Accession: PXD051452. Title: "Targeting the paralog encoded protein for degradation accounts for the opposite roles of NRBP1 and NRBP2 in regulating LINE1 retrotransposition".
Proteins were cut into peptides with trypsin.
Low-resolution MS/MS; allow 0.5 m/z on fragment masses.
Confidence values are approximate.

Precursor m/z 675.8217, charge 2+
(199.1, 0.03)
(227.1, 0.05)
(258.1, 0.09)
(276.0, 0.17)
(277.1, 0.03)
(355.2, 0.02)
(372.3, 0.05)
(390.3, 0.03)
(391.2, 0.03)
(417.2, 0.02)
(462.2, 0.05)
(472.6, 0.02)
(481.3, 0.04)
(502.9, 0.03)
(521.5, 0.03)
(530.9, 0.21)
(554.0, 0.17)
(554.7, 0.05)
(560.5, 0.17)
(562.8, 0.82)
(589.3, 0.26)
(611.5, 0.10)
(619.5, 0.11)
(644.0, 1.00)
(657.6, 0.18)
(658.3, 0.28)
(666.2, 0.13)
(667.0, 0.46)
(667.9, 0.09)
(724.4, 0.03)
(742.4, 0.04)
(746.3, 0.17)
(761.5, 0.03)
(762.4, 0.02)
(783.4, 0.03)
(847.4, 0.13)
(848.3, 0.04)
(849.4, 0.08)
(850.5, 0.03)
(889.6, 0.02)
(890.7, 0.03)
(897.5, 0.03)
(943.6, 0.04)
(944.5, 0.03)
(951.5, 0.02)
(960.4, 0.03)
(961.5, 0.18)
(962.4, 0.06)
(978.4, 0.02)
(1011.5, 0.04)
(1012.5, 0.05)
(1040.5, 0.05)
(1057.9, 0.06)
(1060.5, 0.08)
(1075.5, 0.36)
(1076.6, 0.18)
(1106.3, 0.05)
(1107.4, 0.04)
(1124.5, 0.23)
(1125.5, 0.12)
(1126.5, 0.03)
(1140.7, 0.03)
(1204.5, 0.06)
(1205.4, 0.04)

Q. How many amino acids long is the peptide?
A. 11 residues.

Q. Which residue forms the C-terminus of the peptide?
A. The residue is lysine (K).

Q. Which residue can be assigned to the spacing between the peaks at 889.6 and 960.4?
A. Observed difference: 70.8. Matching residue: alanine (A). Residue mass: 71.0.

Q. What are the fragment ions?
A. 276.0 = y2, 391.2 = y3, 462.2 = y4, 746.3 = y6, 847.4 = y7, 961.5 = y8, 1124.5 = y9, 562.8 = y9++, 619.5 = y10++, 227.1 = b2, 390.3 = b3, 742.4 = b6, 889.6 = b7, 960.4 = b8, 1075.5 = b9, 1204.5 = b10, 258.1 = y2-H2O, 554.0 = y9-H2O++, 372.3 = b3-H2O, 724.4 = b6-H2O, 667.0 = prec-H2O++, 848.3 = y7 13C, 962.4 = y8 13C, 1076.6 = b9 13C, 1125.5 = y9 13C, 1205.4 = b10 13C

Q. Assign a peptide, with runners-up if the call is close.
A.
1. LIYNTHM(+15.99)ADEK, probability 99%

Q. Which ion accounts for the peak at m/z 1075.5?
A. At m/z 1075.5 the ion is b9, which denotes the first 9 residues (LIYNTHMAD), charge 1+.

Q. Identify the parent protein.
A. Cytoskeleton-associated protein 5 (CKAP5, Q14008), residues 1594 to 1604.